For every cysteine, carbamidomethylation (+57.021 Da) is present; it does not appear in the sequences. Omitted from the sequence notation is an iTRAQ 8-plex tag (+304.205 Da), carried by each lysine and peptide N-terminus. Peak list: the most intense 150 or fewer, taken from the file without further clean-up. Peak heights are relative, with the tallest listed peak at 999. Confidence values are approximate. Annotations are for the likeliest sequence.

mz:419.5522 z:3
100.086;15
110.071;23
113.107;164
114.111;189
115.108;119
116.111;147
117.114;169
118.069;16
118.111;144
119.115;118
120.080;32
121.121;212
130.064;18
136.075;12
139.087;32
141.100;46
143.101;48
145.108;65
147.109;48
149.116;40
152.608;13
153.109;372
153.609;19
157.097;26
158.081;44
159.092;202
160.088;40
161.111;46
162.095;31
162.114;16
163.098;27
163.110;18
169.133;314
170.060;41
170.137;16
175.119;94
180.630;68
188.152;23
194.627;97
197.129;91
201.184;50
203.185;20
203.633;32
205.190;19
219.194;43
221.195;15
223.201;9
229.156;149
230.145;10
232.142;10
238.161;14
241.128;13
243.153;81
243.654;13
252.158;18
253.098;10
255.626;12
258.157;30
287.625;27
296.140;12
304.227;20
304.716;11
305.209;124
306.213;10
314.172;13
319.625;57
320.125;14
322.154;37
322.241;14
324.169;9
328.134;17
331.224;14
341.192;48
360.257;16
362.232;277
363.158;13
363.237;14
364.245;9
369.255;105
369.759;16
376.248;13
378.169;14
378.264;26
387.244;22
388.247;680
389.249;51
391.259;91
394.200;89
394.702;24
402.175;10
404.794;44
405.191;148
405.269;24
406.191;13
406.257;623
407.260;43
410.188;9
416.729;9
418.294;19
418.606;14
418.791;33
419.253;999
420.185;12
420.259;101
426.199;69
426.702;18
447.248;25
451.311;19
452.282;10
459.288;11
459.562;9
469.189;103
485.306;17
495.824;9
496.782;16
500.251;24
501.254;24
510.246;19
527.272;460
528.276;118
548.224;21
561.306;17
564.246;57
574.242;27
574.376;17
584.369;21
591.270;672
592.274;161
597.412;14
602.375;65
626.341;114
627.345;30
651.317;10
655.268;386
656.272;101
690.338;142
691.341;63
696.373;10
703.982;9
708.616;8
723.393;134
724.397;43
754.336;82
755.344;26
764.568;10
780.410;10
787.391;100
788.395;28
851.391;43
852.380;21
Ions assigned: 175.12 = y1+, 322.15 = y2+, 469.19 = y3+, 655.27 = y4+, 328.13 = y4++, 754.34 = y5+, 851.39 = y6+, 426.20 = y6++, 406.26 = b1+, 602.38 = b3+, 258.16 = y2-CH4SO+, 405.19 = y3-CH4SO+, 591.27 = y4-CH4SO+, 296.14 = y4-CH4SO++, 319.63 = y4-NH3++, 690.34 = y5-CH4SO+, 787.39 = y6-CH4SO+, 394.20 = y6-CH4SO++, 485.31 = b2-H2O+, 584.37 = b3-H2O+, 378.26 = a1+, 159.09 = immonium W, 113.11 = reporter ion, 114.11 = reporter ion, 115.11 = reporter ion, 116.11 = reporter ion, 117.11 = reporter ion, 118.11 = reporter ion, 119.12 = reporter ion, 121.12 = reporter ion, 320.13 = y4-NH3++ M+1, 394.70 = y6-CH4SO++ M+1, 406.19 = y3-CH4SO+ M+1, 407.26 = b1+ M+1, 426.70 = y6++ M+1, 592.27 = y4-CH4SO+ M+1, 656.27 = y4+ M+1, 691.34 = y5-CH4SO+ M+1, 755.34 = y5+ M+1, 788.40 = y6-CH4SO+ M+1
Putative peptide: TPVWM(+15.99)M(+15.99)R
Match confidence: 0.99
Other candidates: -
Molecular formula: C48[13C]7H89N14[15N]O14S2
Calculated mass: 1255.6360 Da
Mass error: -1.0 ppm
Cleavages seen: 6 of 6
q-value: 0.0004
Stretches of unproven order: none

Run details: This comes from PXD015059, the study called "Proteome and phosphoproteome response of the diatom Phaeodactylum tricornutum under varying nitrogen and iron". The sample is from Phaeodactylum tricornutum. The sample: material: cells. Digestion: trypsin. Run on LTQ Orbitrap Velos.